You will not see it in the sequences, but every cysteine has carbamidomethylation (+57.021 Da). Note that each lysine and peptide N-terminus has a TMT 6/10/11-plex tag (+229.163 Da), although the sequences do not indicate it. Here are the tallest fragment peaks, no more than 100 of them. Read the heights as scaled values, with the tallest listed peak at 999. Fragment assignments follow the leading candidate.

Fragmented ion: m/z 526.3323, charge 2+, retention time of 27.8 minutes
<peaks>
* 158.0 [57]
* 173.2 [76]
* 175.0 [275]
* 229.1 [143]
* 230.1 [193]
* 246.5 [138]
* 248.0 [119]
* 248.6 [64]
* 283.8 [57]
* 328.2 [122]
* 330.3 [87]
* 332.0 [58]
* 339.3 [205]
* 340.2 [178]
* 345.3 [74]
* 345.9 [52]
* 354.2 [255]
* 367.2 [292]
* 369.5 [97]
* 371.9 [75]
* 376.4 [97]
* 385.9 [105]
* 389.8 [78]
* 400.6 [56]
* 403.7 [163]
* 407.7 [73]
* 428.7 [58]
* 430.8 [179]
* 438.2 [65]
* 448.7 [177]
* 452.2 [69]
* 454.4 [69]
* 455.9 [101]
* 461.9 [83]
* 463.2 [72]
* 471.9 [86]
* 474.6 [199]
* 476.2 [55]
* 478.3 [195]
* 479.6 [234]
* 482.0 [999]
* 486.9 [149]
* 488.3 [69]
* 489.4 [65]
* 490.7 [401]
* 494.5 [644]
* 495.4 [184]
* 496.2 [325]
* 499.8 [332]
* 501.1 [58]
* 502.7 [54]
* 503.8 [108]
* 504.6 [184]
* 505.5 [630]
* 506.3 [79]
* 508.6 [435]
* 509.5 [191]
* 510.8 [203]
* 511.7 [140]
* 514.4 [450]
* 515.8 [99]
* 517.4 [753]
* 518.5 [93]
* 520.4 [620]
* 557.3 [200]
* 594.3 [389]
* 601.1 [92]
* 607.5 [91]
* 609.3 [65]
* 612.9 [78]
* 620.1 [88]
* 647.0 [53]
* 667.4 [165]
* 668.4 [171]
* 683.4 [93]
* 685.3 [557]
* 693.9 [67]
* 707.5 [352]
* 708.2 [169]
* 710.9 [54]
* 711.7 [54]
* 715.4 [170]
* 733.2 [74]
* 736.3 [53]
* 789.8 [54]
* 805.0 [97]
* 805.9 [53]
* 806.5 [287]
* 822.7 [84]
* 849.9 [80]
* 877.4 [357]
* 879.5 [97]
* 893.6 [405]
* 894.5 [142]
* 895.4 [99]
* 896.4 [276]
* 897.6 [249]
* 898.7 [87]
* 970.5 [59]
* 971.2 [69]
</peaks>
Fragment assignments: 517.4 parent-H2O^2; 685.3 y6; 594.3 b3; 877.4 b6; 707.5 b4; 367.2 b1; 806.5 b5; 175.0 y1; 339.3 a1; 557.3 y5; 478.3 b2-NH3; 668.4 y6-NH3; 328.2 y3-NH3; 345.3 y3; 158.0 y1-NH3
Likeliest peptide: HQVIVAR
Estimated confidence: 0.99
Modified residues: only the fixed ones | Elemental formula: C44[13C]4H83N14[15N]O11 | Calculated mass: 1050.6501 Da | Precursor error: -0.1 ppm | Matched intensity: 24% | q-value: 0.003 | Taxon: Homo sapiens | Order not shown by the fragments: none

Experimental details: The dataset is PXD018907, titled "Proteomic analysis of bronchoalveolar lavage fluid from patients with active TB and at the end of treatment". The sample derives from Homo sapiens. The sample: material: bronchoalveolar lavage fluid supernatant; mixed groups: active TB pretreatment and end of treatment in one TMT set; extract: albumin and IgG depleted, C18 StageTip fractionated peptides; fraction: fraction 4. The protease here was trypsin. Setup: Orbitrap Fusion Lumos, CID. The fragment scans are low resolution (about ±0.5 m/z).